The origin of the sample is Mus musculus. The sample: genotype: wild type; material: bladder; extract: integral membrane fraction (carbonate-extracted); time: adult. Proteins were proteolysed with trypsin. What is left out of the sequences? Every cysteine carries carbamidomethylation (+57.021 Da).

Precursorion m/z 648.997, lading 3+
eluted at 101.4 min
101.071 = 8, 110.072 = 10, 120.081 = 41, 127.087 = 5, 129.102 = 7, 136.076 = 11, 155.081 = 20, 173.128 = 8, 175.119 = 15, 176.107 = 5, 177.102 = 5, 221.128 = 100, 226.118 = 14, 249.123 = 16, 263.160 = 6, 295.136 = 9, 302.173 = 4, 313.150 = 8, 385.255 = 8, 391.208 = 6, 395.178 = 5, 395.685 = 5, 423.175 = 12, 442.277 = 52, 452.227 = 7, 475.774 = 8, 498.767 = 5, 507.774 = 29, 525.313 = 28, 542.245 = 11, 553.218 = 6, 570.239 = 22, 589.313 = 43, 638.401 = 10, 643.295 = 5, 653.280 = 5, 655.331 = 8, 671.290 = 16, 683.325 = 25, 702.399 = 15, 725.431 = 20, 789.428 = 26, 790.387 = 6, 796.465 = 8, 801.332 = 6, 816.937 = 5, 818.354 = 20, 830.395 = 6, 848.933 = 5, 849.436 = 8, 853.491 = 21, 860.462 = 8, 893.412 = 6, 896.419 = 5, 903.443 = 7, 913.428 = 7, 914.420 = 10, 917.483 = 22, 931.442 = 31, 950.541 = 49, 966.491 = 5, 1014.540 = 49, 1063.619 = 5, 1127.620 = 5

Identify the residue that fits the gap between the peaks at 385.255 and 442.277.
A difference of 57.022 is observed; it matches glycine (G), residue mass 57.021.

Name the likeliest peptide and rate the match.
TFGNNHFLPGASLM[+15.9949]GPLR
Posterior probability: 0.99
Also possible: n/a

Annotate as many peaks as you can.
221.128 a2, 442.277 y4, 950.541 y10-CH4SO, 1014.540 y10, 589.313 y5, 120.081 F immonium, 931.442 b8, 507.774 y10^2, 525.313 y5-CH4SO, 789.428 y7, 917.483 y9, 853.491 y9-CH4SO, 818.354 b7, 725.431 y7-CH4SO, 155.081 int PG, 671.290 b6, 249.123 b2, 702.399 y6, 175.119 y1, 226.118 int PGA, 423.175 int GNNH, 914.420 b8-NH3, 110.072 H immonium, 638.401 y6-CH4SO, 796.465 y8-CH4SO, 313.150 int PGAS, 849.436 y16^2+i, 860.462 y8, 475.774 y10-CH4SO^2, 385.255 y3, 913.428 b8-H2O, 903.443 a8, 801.332 b7-NH3, 1063.619 y11-CH4SO, 127.087 int PG-CO, 653.280 b6-H2O, 1127.620 y11, 643.295 a6, 848.933 y16^2, 816.937 y16-CH4SO^2, 498.767 y10-H2O^2

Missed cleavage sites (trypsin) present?
Missed sites: 0.

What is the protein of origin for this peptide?
UDP-glucuronosyltransferase 1A6 (Ugt1a6, Q64435), residues 93 to 110.